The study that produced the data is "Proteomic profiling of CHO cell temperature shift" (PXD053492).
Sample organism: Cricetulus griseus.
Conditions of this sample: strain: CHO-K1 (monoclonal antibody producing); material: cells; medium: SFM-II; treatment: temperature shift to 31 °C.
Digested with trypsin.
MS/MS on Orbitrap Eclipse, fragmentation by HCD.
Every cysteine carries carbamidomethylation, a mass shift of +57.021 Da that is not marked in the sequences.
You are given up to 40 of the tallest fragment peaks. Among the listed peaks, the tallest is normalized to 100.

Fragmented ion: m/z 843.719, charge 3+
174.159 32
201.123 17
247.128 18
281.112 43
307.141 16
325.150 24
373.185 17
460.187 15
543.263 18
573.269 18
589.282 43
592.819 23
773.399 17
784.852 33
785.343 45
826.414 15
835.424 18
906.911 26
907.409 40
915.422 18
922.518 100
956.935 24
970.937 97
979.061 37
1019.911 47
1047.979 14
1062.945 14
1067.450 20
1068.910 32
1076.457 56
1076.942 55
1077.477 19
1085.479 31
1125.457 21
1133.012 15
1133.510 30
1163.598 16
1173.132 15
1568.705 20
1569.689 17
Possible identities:
1) DNGAWGTEHREPAFPFQPGSTVE | low
Measured neutral mass: 2528.135 Da
Peaks accounted for: 970.937 b17(2+), 589.282 y6, 907.409 b16(2+) 13C, 784.852 b14(2+), 1133.510 b21-NH3(2+), 906.911 b16(2+), 1568.705 b14, 247.128 y2, 1133.012 b21-H2O(2+), 1047.979 b19(2+)